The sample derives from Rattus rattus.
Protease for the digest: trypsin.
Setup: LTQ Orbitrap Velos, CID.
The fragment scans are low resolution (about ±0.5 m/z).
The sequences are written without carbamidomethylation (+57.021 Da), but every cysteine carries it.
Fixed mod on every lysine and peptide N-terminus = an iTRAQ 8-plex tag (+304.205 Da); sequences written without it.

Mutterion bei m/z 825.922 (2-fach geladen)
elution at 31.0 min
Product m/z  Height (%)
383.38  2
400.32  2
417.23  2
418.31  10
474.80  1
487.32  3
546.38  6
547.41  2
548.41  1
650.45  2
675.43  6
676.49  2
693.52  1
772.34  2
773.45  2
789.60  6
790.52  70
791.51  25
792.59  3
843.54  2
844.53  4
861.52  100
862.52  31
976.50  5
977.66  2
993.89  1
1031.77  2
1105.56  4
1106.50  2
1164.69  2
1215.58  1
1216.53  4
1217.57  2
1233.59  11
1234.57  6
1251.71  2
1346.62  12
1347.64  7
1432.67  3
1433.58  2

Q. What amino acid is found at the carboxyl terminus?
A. R = arginine.

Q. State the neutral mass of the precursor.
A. It is 1649.829 Da, since (m/z − 1.00728) × 2 gives that value.

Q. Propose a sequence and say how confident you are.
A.
  LQEDPNYSPQR 99%

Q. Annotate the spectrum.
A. {"y3+": 400.32, "b1+": 418.31, "y4+": 487.32, "b2+": 546.38, "b2+ M+1": 547.41, "b3+": 675.43, "b3+ M+1": 676.49, "b4-NH3+": 773.45, "b4+": 790.52, "b4+ M+1": 791.51, "y7-NH3+": 844.53, "y7+": 861.52, "y7+ M+1": 862.52, "y8+": 976.50, "y8+ M+1": 977.66, "y9+": 1105.56, "y9+ M+1": 1106.50, "b7+": 1164.69, "y10-H2O+": 1215.58, "y10-NH3+": 1216.53, "y10-NH3+ M+1": 1217.57, "y10+": 1233.59, "b8+": 1251.71}

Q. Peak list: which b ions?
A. b1, b2, b3, b4, b7 and b8.

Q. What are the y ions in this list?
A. y3, y4, y7, y8, y9 and y10.